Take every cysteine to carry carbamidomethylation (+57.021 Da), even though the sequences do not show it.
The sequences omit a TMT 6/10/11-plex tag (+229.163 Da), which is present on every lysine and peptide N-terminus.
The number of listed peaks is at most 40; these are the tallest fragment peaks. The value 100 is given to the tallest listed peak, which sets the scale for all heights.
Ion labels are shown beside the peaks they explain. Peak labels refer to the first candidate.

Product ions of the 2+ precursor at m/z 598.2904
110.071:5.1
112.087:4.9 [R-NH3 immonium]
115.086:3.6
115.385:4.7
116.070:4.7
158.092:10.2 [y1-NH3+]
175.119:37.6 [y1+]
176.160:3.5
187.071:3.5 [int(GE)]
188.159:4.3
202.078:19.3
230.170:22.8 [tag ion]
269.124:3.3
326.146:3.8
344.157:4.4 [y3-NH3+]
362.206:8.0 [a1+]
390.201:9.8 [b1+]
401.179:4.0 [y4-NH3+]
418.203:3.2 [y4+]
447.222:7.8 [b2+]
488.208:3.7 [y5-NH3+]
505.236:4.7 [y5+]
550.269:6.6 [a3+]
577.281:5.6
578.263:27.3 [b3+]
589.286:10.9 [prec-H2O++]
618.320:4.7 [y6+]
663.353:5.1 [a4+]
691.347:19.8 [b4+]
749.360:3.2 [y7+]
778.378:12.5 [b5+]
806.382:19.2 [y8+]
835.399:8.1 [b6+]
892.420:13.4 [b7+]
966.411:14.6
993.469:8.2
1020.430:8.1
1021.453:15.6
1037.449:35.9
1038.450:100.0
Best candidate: CGMLSGGER
How sure: 99%
Elemental formula: C44[13C]4H83N14[15N]O16S2; Theoretical neutral mass: 1194.5688 Da; Explained intensity: 51%; Protein: ABC-F family ATP-binding cassette domain-containing protein (EU348_16890, A0A411DR09); Precursor neutral mass: 1194.566 Da

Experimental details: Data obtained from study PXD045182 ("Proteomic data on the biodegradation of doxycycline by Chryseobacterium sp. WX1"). organism=Chryseobacterium sp. P567. Experimental condition: strain: WX1; material: cells; time: 24 h; medium: doxycycline degradation medium. The peptides come from proteins digested with trypsin. The peptide ions were fragmented by HCD; the mass spectrometer was Orbitrap Exploris 480.